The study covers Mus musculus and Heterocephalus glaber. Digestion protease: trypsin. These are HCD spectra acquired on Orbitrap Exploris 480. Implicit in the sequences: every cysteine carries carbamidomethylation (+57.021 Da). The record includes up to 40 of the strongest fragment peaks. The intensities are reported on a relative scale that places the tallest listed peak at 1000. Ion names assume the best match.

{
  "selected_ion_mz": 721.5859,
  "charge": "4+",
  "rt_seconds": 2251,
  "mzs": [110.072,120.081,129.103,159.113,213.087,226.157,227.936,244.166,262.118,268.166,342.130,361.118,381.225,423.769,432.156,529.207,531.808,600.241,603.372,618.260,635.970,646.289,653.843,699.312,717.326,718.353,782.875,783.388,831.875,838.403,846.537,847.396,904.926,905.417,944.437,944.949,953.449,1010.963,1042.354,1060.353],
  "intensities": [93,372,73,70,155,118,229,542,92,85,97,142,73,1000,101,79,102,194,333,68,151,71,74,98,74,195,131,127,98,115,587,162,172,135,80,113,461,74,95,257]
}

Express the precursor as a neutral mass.
2882.314 Da, where the mass equals 4 times (m/z − 1.00728).

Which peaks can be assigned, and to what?
| m/z | ion |
|---|---|
| 244.166 | y2 |
| 381.225 | y3 |
| 846.537 | y7 |
| 423.769 | y7++ |
| 531.808 | y9++ |
| 653.843 | y11++ |
| 782.875 | y13++ |
| 847.396 | y14++ |
| 904.926 | y15++ |
| 953.449 | y16++ |
| 635.970 | y16+++ |
| 646.289 | b6 |
| 717.326 | b7 |
| 129.103 | y1-H2O |
| 226.157 | y2-H2O |
| 838.403 | y14-H2O++ |
| 944.437 | y16-H2O++ |
| 268.166 | b3-H2O |
| 699.312 | b7-H2O |
| 159.113 | a2 |
| 213.087 | int PD |
| 262.118 | int FN |
| 342.130 | int PDE |
| 361.118 | int CAE |
| 432.156 | int CAEA |
| 603.372 | int PRVIH |
| 110.072 | immonium H |
| 120.081 | immonium F |

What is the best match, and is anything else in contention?
VSVCAEAFNPDEEEEDTDPRVIHPK
Chance of being right: 99%
Alternatives: none close